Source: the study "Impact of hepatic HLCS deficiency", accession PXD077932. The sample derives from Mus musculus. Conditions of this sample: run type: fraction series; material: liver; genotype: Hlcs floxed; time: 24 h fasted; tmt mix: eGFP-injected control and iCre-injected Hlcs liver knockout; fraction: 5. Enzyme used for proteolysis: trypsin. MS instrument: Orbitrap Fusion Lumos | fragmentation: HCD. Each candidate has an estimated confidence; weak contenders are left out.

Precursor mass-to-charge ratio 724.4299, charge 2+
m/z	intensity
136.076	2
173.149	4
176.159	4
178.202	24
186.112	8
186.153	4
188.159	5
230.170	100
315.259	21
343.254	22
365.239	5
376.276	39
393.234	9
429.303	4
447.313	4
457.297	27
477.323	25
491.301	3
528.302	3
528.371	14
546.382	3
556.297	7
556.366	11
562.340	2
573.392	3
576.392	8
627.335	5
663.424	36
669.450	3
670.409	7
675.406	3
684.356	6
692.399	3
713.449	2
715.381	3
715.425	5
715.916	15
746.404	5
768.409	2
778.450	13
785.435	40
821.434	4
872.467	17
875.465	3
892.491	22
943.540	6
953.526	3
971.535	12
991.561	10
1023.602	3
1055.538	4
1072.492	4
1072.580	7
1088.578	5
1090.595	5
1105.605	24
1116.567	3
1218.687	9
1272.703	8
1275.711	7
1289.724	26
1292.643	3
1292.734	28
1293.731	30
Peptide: (+229.16)-INVNDSVTK(+229.16)
Probability correct: 0.99
Mods: a TMT 6/10/11-plex tag on the N-terminus and a TMT 6/10/11-plex tag on K9
Monoisotopic mass: 1446.8448 Da
Matched intensity: 66%
Neutral mass: 1446.845 Da
Specificity: one end was not made by the enzyme
Residues the ladder does not order: none
Ions assigned:
y1+ +K(+229.16)	376.276
y2+ +T	477.323
y3+ +V	576.392
y4+ +S	663.424
y5+ +D	778.450
y6+ +N	892.491
y7+ +V	991.561
y8+ +N	1105.605
b1+ +(+229.16)-I	343.254
b2+ +N	457.297
b3+ +V	556.366
b4+ +N	670.409
b5+ +D	785.435
b6+ +S	872.467
b7+ +V	971.535
b8+ +T	1072.580
y6-NH3+	875.465
y8-NH3+	1088.578
b5-NH3+	768.409
b7-H2O+	953.526
a1+	315.259
a2+	429.303
a3+	528.371
a7+	943.540
precursor-H2O++	715.425
precursor-NH3++	715.916
cleaved tag	230.170